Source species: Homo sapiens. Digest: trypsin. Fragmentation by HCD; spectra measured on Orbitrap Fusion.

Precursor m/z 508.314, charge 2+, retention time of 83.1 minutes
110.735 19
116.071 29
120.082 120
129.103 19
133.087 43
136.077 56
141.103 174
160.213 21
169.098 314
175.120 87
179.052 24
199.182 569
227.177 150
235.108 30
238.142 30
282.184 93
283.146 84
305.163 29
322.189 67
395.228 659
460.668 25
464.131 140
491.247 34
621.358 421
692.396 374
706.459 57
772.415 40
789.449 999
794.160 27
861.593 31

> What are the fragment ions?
[(175.120, "y1"), (322.189, "y2"), (621.358, "y4"), (692.396, "y5"), (789.449, "y6"), (395.228, "y6++"), (227.177, "b2"), (305.163, "y2-NH3"), (491.247, "y3-NH3"), (772.415, "y6-NH3"), (199.182, "a2"), (141.103, "internal PA-CO"), (169.098, "internal PA"), (282.184, "internal IPA"), (120.082, "immonium F")]

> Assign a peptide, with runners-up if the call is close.
IIPAIWFR
Est. probability: 99%
Also possible: nothing close

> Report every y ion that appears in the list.
y1, y2, y4, y5 and y6.

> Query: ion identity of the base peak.
The peak at m/z 789.449 is y6: the last 6 residues (PAIWFR), charge 1+.